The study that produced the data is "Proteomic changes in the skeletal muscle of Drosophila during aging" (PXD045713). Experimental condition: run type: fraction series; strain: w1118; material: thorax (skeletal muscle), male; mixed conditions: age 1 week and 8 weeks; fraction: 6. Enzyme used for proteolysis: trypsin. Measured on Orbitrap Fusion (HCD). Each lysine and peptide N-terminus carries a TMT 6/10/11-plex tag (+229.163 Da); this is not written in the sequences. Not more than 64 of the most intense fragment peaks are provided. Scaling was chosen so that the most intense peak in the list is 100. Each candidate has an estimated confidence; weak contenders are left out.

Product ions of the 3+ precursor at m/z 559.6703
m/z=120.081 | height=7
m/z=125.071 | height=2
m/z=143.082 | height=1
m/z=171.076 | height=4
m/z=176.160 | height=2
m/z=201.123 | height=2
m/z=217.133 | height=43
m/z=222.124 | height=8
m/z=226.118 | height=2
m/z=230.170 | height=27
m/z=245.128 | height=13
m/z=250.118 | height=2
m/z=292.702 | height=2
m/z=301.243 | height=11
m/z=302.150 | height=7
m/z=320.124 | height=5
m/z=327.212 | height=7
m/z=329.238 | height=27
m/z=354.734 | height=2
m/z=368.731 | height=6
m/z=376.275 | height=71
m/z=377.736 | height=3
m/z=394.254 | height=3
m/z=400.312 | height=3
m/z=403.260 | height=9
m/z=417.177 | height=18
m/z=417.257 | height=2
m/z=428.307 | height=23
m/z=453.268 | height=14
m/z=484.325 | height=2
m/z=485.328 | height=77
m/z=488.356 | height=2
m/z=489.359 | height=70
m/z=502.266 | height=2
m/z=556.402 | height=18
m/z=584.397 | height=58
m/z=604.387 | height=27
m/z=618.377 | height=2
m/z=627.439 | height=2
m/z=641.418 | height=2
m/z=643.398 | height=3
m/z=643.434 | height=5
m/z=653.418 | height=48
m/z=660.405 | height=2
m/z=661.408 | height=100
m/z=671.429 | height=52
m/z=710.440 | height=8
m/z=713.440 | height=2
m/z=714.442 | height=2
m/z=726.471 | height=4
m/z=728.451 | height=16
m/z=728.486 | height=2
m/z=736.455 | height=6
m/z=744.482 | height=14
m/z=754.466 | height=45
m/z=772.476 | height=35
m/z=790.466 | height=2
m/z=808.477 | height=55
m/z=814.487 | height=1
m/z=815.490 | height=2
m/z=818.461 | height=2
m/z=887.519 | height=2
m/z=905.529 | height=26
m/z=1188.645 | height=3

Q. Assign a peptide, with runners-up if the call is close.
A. VVGVSTPFGDIK
Certainty: very strong, 99%

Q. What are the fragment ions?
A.
661.408 → y4
485.328 → b3
376.275 → y1
489.359 → y2
584.397 → b4
808.477 → y5
671.429 → b5
653.418 → b5-H2O
754.466 → b6-H2O
217.133 → int(PF-CO)
772.476 → b6
329.238 → b1
230.170 → whole tag
604.387 → y3
905.529 → y6
428.307 → b2
417.177 → int(PFGD)
556.402 → a4
453.268 → y6^2
744.482 → a6
245.128 → int(PF)
301.243 → a1
302.150 → int(PFG)
120.081 → imm(F)
643.434 → a5
320.124 → int(FGD)
643.398 → y4-H2O
400.312 → a2
1188.645 → b10
790.466 → y5-H2O
887.519 → y6-H2O

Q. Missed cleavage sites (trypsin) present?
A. None present.